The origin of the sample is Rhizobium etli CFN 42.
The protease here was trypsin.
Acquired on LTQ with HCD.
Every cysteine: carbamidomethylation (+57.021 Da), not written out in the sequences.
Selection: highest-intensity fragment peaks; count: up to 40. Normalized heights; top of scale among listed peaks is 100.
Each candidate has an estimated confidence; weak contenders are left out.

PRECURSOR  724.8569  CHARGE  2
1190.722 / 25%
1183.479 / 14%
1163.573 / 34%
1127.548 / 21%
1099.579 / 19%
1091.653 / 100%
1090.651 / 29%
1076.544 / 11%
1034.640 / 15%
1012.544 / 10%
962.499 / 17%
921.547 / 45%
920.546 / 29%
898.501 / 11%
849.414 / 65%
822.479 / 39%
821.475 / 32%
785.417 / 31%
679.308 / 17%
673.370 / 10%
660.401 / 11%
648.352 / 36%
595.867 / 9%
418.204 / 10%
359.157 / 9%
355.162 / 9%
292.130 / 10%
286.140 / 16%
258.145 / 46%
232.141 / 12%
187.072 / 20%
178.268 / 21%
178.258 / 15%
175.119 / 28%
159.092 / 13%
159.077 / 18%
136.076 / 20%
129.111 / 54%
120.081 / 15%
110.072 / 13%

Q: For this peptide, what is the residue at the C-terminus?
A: The residue is arginine (R).

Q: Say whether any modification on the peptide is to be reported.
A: Modified: yes (oxidation on M9).

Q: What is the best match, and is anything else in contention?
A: DAVSNLGLM[+15.9949]EEVR (99%)

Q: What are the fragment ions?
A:
y1	175.119
y5	679.308
y7	849.414
y8	962.499
y9	1076.544
y10	1163.573
b2	187.072
b3	286.140
y7-CH4SO	785.417
y8-CH4SO	898.501
y9-CH4SO	1012.544
y10-CH4SO	1099.579
b4-H2O	355.162
a2	159.077
a3	258.145

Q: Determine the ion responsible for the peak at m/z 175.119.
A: m/z 175.119 is y1: the last residue (R), charge 1+.